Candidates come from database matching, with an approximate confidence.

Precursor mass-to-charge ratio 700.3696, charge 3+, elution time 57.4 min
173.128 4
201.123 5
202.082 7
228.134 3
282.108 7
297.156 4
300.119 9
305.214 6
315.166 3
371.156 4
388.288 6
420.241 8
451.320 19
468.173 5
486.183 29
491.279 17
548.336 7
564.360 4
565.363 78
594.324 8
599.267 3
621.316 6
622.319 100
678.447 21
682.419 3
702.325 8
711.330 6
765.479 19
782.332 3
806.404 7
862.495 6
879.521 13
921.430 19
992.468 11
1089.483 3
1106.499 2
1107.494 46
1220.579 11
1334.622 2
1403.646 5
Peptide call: (+304.21)-DAMPSDAN(+0.98)LNSINK(+304.21), probability 99%
Chemical formula: C76[13C]14H149N19[15N]4O31S; Calculated mass: 2098.0862 Da; Share of listed intensity explained: 92%; Backbone bonds with an ion: 12 of 13; Taxon: Mus musculus; Order taken from the database: P4-S5
Fragment ions: y1 at 451.320, y2 at 565.363, y3 at 678.447, y4 at 765.479, y5 at 879.521, b1 at 420.241, b2 at 491.279, b3 at 622.319, b5 at 806.404, b6 at 921.430, b7 at 992.468, b8 at 1107.494, b9 at 1220.579, b10 at 1334.622, y2-17 at 548.336, y5-17 at 862.495, b8-18 at 1089.483, b11-18 at 1403.646, a3 at 594.324, int. SI-28 at 173.128, int. SI at 201.123, int. NS at 202.082, int. LN at 228.134, int. PSD-18 at 282.108, int. LNS-18 at 297.156, int. PSD at 300.119, int. LNS at 315.166, int. PSDA at 371.156, int. PSDAN(+0.98) at 486.183, int. PSDAN(+0.98)L at 599.267, tag ion at 305.214

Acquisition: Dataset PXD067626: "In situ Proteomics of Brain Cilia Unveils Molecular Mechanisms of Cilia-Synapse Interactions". Sample organism: Mus musculus. The proteins were cleaved with trypsin. The spectra were recorded with HCD fragmentation.